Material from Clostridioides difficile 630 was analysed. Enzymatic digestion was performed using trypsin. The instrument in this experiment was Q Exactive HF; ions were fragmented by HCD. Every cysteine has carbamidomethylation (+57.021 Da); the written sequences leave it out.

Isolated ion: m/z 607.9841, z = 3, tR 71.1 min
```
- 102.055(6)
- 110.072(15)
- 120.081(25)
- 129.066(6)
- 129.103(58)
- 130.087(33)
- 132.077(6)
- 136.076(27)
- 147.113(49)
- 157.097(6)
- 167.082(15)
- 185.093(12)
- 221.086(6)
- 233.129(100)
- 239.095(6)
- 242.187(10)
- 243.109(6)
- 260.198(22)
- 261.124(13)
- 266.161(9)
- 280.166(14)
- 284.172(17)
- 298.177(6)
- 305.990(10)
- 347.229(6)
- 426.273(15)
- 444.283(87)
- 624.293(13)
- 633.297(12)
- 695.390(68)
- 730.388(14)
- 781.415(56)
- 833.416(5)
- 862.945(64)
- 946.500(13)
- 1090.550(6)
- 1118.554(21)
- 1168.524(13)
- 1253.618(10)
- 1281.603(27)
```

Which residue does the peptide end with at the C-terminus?
Lysine, written K.

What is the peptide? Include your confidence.
1. PYGDLRFEGETLPSLK (confidence 99%)

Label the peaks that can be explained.
102.06: immonium E | 120.08: immonium F | 129.10: y(1)-18 | 130.09: y(1)-17 | 136.08: immonium Y | 147.11: y(1) | 157.10: int(PS-28) | 167.08: int(PS-18) | 185.09: int(PS) | 233.13: a(2) | 242.19: y(2)-18 | 260.20: y(2) | 261.12: b(2) | 280.17: int(LPS-18) | 298.18: int(LPS) | 347.23: y(3) | 426.27: y(4)-18 | 444.28: y(4) | 624.29: b(11)-18^2 | 633.30: b(11)^2 | 695.39: y(12)^2 | 781.42: y(14)^2 | 862.95: y(15)^2